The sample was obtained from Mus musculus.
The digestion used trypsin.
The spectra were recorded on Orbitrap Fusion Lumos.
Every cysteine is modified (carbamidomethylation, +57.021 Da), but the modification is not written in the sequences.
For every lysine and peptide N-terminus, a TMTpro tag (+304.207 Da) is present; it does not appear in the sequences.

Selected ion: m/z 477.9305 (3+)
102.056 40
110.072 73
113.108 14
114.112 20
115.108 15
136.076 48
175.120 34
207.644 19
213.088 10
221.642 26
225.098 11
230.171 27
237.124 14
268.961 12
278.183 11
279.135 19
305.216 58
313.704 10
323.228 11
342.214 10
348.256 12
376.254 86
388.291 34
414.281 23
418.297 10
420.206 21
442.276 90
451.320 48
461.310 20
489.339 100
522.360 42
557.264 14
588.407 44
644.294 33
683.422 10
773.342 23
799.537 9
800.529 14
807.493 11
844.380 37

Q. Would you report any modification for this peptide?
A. None.

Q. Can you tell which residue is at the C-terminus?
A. It is arginine (R).

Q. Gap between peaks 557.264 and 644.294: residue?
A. gap=87.030; residue=serine (S); residue mass=87.032

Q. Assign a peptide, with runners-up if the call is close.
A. ALVAESHNMR
Assignment confidence: almost certain, 99%

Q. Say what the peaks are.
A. 102.056 = immonium E; 110.072 = immonium H; 175.120 = y1; 225.098 = internal SH; 279.135 = y4++; 305.216 = tag ion; 348.256 = a1; 376.254 = b1; 420.206 = y3; 489.339 = b2; 557.264 = y4; 588.407 = b3; 644.294 = y5; 773.342 = y6; 844.380 = y7

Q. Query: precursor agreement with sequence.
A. The calculated value is m/z 477.9281, and the resulting error is +5.0 ppm.

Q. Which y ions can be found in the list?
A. y1, y3, y4, y5, y6 and y7.

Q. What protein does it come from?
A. RNA polymerase-associated protein RTF1 homolog (Rtf1, A2AQ19), residues 583 to 592.